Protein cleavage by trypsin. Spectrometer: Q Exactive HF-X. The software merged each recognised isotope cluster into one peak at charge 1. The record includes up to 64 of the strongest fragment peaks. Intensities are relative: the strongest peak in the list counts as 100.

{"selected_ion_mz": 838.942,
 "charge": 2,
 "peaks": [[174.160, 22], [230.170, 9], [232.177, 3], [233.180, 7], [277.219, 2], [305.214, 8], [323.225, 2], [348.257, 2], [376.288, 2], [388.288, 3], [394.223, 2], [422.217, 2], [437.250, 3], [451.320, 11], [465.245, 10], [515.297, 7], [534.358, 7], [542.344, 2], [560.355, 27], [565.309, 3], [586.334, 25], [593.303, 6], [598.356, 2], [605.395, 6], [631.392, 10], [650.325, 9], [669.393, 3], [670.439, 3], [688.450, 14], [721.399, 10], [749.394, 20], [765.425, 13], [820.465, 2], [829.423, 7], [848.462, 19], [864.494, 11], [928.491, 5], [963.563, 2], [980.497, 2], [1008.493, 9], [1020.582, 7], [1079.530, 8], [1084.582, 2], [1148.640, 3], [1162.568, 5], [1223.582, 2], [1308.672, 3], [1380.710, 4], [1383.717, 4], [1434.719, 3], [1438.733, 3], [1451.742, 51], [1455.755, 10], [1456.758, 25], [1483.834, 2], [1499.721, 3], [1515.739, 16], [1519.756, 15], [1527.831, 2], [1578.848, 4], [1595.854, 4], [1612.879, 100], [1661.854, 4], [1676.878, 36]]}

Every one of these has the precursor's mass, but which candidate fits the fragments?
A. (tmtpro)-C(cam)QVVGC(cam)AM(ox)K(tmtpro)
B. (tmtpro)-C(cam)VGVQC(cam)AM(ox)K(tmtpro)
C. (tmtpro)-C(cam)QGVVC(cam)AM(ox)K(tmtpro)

Option C: (tmtpro)-C(cam)QGVVC(cam)AM(ox)K(tmtpro).

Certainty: 0.99
Fragment matches: 451.320 (y1+ +K(tmtpro)), 598.356 (y2+ +M(ox)), 669.393 (y3+ +A), 829.423 (y4+ +C(cam)), 928.491 (y5+ +V), 1084.582 (y7+ +GV), 465.245 (b1+ +(tmtpro)-C(cam)), 593.303 (b2+ +Q), 650.325 (b3+ +G), 749.394 (b4+ +V), 848.462 (b5+ +V), 1008.493 (b6+ +C(cam)), 1079.530 (b7+ +A), 534.358 (y2-CH4SO+), 605.395 (y3-CH4SO+), 765.425 (y4-CH4SO+), 864.494 (y5-CH4SO+), 963.563 (y6-CH4SO+), 1020.582 (y7-CH4SO+), 1148.640 (y8-CH4SO+), 1162.568 (b8-CH4SO+), 437.250 (a1+), 565.309 (a2+), 721.399 (a4+), 820.465 (a5+), 980.497 (a6+), 1676.878 (prec+), 305.214 (whole tag)